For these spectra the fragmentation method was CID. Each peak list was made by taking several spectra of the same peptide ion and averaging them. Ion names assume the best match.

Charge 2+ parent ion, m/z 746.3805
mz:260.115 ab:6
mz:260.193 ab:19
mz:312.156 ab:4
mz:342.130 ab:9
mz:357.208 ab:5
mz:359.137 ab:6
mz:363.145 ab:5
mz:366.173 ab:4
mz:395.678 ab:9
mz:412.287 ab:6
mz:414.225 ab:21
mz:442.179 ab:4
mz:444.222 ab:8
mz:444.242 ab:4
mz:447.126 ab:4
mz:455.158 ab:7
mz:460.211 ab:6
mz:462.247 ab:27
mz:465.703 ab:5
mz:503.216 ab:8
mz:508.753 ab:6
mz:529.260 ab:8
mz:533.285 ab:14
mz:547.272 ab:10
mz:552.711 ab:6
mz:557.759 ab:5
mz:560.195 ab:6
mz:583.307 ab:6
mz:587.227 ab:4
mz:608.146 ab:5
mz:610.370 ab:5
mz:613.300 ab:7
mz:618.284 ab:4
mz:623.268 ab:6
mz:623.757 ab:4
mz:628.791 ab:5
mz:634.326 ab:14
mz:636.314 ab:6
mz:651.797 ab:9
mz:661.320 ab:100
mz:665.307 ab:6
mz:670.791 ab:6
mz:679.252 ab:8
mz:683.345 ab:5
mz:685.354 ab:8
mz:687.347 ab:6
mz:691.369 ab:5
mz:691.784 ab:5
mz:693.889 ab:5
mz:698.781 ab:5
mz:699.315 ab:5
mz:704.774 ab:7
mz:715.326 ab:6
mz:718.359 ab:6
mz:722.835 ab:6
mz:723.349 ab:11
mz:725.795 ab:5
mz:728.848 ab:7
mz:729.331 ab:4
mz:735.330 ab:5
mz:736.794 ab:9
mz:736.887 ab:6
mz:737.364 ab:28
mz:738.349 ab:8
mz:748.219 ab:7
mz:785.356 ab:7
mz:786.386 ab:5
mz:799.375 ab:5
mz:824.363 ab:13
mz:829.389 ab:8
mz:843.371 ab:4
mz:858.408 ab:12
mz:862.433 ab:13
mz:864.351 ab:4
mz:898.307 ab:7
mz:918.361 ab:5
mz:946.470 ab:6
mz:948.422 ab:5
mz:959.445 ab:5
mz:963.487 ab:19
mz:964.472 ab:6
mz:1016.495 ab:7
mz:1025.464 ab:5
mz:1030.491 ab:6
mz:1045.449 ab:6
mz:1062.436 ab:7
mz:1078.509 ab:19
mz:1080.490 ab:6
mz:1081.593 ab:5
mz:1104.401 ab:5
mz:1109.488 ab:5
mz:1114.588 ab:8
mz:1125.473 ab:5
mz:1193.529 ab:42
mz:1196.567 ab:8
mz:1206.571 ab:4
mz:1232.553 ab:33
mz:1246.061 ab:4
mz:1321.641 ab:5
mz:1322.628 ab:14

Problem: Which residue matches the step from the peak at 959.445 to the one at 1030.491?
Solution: gap=71.046; residue=alanine (A); residue mass=71.037

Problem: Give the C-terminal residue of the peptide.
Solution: Lysine [K].

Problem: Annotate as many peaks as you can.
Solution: y2+ +LK (260.193), y4+ +SD (462.247), y5+ +A (533.285), y6+ +T (634.326), y8+ +DL (862.433), y9+ +T (963.487), y10+ +D (1078.509), y11+ +N[Deamidated] (1193.529), y12+ +K (1321.641), y12++ (661.320), b4+ (414.225), b5+ +D (529.260), b8+ +TDL (858.408), b9+ +T (959.445), b10+ +A (1030.491), b12+ +SD (1232.553), y3-H2O+ (357.208), y4-H2O+ (444.242), y9-NH3+ (946.470), parent-H2O++ (737.364), internal-N[Deamidated]DTD (447.126)

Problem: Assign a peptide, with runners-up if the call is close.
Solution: GLKN[Deamidated]DTDLTASDLK, 0.99